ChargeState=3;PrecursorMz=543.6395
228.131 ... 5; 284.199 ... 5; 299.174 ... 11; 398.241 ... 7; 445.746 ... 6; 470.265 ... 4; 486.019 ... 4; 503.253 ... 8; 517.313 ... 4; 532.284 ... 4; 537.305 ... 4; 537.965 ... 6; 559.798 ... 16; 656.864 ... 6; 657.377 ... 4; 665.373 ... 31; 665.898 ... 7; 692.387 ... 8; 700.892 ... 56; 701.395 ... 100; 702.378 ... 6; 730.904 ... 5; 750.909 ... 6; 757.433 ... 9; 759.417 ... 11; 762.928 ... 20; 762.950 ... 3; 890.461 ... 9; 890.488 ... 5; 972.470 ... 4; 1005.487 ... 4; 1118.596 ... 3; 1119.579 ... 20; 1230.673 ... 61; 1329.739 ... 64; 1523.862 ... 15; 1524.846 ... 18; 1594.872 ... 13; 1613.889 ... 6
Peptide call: NLAVLLDAN(+0.98)RTGKDK, probability 0.70
Peak labels: b2 = 228.13; internal-LAV = 284.20; b3 = 299.17; b4 = 398.24; y8++ = 445.75; y9++ = 503.25; prec-NH3+++ = 537.97; y10++ = 559.80; y12-H2O++ = 656.86; y13-H2O++ = 692.39; y13++ = 701.40; y8 = 890.46; y9 = 1005.49; y10 = 1118.60

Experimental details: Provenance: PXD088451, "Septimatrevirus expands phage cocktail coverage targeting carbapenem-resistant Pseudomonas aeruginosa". Digestion enzyme: trypsin. Tandem mass spectra were obtained on timsTOF HT.